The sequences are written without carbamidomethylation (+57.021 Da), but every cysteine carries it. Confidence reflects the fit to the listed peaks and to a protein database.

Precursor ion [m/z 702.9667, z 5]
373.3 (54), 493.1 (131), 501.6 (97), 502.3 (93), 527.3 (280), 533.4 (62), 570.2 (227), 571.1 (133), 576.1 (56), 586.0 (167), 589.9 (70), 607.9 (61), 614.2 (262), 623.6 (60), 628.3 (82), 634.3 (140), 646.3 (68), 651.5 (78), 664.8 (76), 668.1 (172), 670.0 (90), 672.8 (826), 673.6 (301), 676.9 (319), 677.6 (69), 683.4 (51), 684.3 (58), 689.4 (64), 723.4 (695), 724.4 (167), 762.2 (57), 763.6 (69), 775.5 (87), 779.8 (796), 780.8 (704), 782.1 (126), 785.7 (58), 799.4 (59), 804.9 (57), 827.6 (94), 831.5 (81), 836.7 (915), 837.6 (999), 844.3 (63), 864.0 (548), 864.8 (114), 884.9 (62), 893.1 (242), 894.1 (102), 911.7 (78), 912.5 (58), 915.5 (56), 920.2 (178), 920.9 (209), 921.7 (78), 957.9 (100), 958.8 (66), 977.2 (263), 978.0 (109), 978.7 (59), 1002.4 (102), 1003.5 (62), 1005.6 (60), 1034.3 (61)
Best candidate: GDKADKASASAPAPASATEILLTPAREEQPPQHR, fairly confident
Mods: none; Precursor mass error: +3.1 ppm; Intensity explained: 38%; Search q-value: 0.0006; Observed mass: 3509.797 Da; Stretches of unproven order: G1-A9, S10-A11, P12-A13, P14-A15, S16-E19, L22-Q29, P30-R34
Marked peaks: 836.7 -> y14^2+, 672.8 -> y11^2+ or y17^3+, 723.4 -> b23^3+ or y12^2+, 864.0 -> b19^2+, 977.2 -> b21^2+, 614.2 -> b20^3+, 893.1 -> y15^2+, 920.9 -> b20^2+, 586.0 -> b13^2+, 634.3 -> y5, 1002.4 -> b11, 670.0 -> b15^2+, 844.3 -> b9

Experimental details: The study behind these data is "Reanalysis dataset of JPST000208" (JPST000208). Biological source: Homo sapiens. Conditions of this sample: material: cultured cells; health: colorectal cancer; mixed cell lines: SW480 (non-metastatic) and SW620 (metastatic). The protease here was trypsin. Instrument | LTQ Orbitrap Velos. MS2 resolution: low (0.5 m/z tolerance).